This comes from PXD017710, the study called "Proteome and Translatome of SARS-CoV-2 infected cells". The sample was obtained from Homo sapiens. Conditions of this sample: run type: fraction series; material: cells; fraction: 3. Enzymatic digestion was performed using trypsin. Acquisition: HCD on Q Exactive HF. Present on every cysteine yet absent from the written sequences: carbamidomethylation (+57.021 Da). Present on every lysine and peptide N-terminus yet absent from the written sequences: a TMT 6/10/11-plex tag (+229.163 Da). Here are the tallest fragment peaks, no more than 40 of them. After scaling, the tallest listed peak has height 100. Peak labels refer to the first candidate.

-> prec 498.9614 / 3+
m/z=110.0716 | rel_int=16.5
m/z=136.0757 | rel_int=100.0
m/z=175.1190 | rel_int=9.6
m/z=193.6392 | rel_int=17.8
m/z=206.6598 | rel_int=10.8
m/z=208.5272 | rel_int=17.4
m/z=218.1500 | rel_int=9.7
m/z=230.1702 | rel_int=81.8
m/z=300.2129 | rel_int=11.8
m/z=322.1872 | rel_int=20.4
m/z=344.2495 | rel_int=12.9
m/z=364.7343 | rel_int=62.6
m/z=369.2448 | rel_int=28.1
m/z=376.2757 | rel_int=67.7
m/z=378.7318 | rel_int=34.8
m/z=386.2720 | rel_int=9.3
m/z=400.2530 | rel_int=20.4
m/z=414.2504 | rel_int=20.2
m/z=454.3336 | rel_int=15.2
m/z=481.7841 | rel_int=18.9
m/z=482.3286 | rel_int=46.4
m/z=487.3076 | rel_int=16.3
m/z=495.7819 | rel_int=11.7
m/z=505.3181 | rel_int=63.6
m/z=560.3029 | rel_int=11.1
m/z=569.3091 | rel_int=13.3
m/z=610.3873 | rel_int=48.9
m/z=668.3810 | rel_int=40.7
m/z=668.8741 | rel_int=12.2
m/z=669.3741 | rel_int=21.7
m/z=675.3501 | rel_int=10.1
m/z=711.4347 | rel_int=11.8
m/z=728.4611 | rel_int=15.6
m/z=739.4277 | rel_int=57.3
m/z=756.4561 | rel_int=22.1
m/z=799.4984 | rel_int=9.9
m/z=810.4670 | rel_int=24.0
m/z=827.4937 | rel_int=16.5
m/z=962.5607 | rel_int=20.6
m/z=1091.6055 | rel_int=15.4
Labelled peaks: imm. Y at 136.0757; intact tag at 230.1702; y1 at 376.2757; y2 at 505.3181; b3-NH3 at 610.3873; b2-NH3 at 482.3286; y3 at 668.3810; b4++ at 378.7318; b5-NH3 at 810.4670; b4 at 756.4561; b5++ at 414.2504; b1++ at 193.6392; b5 at 827.4937; y2-H2O at 487.3076; a4 at 728.4611; b6++ at 495.7819; b7++ at 560.3029; a5 at 799.4984; b1 at 386.2720
Ranked matches: {"RIQEAYEK": 0.99}
PTMs: only the fixed ones
Formula: C61[13C]8H113N15[15N]2O19
Monoisotopic mass: 1493.8608 Da
Precursor mass error: +1.1 ppm
Bonds covered: 5 of 7
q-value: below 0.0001